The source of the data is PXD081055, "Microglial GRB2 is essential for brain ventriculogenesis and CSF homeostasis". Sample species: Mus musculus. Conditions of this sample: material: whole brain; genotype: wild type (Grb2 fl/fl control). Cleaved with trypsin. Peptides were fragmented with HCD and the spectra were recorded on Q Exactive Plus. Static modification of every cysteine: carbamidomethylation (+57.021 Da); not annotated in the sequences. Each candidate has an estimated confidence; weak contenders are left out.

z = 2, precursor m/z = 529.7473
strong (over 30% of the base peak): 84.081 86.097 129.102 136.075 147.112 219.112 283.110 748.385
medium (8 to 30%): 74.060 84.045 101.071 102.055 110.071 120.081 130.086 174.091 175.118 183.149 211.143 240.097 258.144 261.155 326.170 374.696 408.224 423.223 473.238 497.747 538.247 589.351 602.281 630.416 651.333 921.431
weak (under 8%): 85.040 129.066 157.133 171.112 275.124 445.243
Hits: {"M[Oxidation]YPIDFEK": 0.99}
Error: +1.0 ppm
Share of listed intensity explained: 73%
Bond coverage: 5 of 7
Assignments: y1 (147.11) | y3 (423.22) | y4 (538.25) | y5 (651.33) | y5(2+) (326.17) | y6 (748.39) | y6(2+) (374.70) | y1-H2O (129.10) | y1-NH3 (130.09) | y2-H2O (258.14) | a2 (283.11) | precursor-CH4SO(2+) (497.75) | int(PI-CO) (183.15) | int(PI) (211.14) | int(PIDF) (473.24) | int(PIDFE) (602.28) | immonium E-H2O (84.05) | immonium K-NH3 (84.08) | immonium L/I (86.10) | immonium E (102.06) | immonium F (120.08) | immonium Y (136.08)